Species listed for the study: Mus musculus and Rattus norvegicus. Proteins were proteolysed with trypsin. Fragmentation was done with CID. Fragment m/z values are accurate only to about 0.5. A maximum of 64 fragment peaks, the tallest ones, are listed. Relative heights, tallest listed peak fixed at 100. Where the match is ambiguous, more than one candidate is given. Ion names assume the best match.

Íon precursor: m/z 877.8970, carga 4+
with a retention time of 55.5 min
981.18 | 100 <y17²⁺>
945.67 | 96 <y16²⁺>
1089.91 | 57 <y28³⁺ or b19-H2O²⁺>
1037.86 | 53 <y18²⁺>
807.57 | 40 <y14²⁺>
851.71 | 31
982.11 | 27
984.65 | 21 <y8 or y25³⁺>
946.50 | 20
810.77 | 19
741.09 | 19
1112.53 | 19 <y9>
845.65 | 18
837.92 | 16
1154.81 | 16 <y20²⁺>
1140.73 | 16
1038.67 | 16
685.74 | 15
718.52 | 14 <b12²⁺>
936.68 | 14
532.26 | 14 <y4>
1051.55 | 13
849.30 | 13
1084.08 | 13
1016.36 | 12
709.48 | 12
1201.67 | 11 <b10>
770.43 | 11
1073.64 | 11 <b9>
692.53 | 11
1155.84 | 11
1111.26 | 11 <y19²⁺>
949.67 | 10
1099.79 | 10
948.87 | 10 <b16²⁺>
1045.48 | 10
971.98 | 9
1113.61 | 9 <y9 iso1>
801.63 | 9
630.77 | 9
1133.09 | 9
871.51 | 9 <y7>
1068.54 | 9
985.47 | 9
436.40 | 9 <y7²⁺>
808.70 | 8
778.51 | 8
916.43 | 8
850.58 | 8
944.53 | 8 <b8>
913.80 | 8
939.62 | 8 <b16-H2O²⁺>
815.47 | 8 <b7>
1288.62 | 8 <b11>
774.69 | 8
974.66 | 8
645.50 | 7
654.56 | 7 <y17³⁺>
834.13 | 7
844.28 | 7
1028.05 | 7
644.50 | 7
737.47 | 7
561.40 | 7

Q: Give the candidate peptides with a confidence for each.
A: LEDAEKEEEQSM(+15.99)LAM(+15.99)EDEGTVQLPLEGHYR
Assignment confidence: very strong, 99%
Other contenders: -

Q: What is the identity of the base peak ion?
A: At m/z 981.18: y17²⁺, corresponding to the last 17 residues (AMEDEGTVQLPLEGHYR), charge 2+.

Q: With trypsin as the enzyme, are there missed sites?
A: missed=1; after K6.

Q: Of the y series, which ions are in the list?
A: y4, y7, y9, y14, y16, y17, y18, y19 and y20.